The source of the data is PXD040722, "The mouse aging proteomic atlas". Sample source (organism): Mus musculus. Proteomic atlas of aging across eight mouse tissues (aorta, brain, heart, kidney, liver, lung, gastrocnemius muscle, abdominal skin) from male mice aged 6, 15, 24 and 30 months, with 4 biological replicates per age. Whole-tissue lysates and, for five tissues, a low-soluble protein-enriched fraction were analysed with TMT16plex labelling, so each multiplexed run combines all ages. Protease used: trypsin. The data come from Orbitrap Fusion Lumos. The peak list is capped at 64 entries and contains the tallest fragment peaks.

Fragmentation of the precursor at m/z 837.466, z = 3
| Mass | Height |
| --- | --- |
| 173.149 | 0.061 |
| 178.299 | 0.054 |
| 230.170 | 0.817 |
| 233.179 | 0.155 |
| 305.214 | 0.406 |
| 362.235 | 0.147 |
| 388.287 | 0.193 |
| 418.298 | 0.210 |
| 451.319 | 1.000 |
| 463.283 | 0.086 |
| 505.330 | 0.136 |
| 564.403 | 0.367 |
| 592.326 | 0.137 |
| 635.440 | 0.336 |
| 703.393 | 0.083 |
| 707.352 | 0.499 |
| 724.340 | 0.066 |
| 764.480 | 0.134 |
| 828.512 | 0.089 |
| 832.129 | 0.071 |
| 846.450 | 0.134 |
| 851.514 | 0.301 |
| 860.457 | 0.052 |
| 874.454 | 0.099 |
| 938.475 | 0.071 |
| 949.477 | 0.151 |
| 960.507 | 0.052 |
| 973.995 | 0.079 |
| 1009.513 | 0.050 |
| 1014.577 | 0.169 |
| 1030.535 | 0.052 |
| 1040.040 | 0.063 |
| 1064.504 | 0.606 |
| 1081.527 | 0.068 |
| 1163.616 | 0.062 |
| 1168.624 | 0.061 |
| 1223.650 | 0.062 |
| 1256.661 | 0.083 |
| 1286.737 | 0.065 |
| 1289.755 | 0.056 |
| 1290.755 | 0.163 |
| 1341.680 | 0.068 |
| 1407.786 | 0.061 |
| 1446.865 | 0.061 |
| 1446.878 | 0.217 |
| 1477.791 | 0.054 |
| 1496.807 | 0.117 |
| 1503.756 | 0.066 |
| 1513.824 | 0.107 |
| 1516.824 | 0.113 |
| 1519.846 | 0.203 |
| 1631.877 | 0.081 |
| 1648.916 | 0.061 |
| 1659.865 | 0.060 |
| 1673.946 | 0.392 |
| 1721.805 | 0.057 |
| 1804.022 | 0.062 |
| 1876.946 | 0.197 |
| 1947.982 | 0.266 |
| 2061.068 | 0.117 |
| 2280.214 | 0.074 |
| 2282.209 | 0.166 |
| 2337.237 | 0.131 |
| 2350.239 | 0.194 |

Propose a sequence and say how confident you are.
{"[+304.2071]-GTEDELDK[+304.2071]YSEALK[+304.2071]": "confident"}

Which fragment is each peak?
- whole tag, 305.21
- b1, 362.24
- y1, 451.32
- b2, 463.28
- y2, 564.40
- b3, 592.33
- y3, 635.44
- b4, 707.35
- y4, 764.48
- y5, 851.51
- b11++, 938.48
- b6, 949.48
- b12++, 974.00
- y6, 1014.58
- b13++, 1030.54
- b7, 1064.50
- y7, 1446.88
- b8, 1496.81
- a9, 1631.88
- b9, 1659.87
- y10, 1804.02

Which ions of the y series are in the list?
y1, y2, y3, y4, y5, y6, y7 and y10.

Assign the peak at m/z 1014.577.
The peak at m/z 1014.577 is y6: the last 6 residues (YSEALK), charge 1+.